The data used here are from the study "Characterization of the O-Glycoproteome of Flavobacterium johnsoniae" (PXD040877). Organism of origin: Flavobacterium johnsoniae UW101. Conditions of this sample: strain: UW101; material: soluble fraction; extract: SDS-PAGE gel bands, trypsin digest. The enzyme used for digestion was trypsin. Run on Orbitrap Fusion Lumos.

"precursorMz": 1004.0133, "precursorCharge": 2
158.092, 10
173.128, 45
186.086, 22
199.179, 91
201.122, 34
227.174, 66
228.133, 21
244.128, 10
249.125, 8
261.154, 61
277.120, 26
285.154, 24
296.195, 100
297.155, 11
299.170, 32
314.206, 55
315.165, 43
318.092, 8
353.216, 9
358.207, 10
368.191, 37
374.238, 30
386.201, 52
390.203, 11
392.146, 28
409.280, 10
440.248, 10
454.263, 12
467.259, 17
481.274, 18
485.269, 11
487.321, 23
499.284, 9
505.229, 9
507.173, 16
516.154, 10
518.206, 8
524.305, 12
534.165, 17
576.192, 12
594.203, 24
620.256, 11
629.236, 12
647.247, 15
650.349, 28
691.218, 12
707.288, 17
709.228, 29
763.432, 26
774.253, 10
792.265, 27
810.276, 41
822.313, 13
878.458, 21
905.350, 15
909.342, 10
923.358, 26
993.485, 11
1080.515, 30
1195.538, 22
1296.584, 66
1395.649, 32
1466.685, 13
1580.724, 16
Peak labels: {"261.154": "y2 +NK", "374.238": "y3 +I", "487.321": "y4 +I", "650.349": "y5 +M[+31.9898]", "763.432": "y6 +L", "878.458": "y7 +D", "993.485": "y8 +D", "1080.515": "y9 +S", "1195.538": "y10 +D", "1296.584": "y11 +T", "1395.649": "y12 +V", "1466.685": "y13 +A", "1580.724": "y14 +N", "227.174": "b2 +LI", "314.206": "b3 +S", "244.128": "y2-NH3", "296.195": "b3-H2O", "409.280": "b4-H2O", "524.305": "b5-NH3", "199.179": "a2", "158.092": "internal NA-CO", "173.128": "internal IS-CO", "186.086": "internal NA", "201.122": "internal IS", "228.133": "internal IN", "249.125": "internal LM[+31.9898]-CO", "277.120": "internal LM[+31.9898]", "285.154": "internal NAV", "297.155": "internal SIN-H2O", "299.170": "internal INA", "315.165": "internal SIN", "318.092": "internal DSD", "386.201": "internal SINA", "390.203": "internal LM[+31.9898]I", "392.146": "internal DLM[+31.9898]", "505.229": "internal DLM[+31.9898]I", "507.173": "internal DDLM[+31.9898]"}
Putative IDs:
1) LISINAVTDSDDLM[+31.9898]IINK (fairly confident, 90%)
Monoisotopic mass: 2006.0242 Da
Matched intensity: 72%
Bonds covered: 15 of 17
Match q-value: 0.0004
Protein match: DNA gyrase subunit A (gyrA, A5FGR8)
Protein's organism: Flavobacterium johnsoniae
Precursor neutral mass: 2006.012 Da
Order not shown by the fragments: N17-K18